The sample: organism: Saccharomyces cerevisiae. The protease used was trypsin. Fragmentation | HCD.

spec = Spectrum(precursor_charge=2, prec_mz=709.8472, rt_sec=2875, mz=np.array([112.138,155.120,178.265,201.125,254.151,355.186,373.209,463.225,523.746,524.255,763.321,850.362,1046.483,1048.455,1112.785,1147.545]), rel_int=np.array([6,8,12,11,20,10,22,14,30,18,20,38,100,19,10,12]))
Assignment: ATVTPVSGQDGGSSR (fairly confident, 90%)
Elemental formula: C56H95N19O24 | Theoretical neutral mass: 1417.6797 Da | Mass error: +0.1 ppm | Neutral mass: 1417.680 Da
Peak annotations: 1046.483 (y(11)); 850.362 (y(9)); 523.746 (y(11)^2); 373.209 (b(4)); 254.151 (b(3)-18); 463.225 (y(5)); 201.125 (int. TV)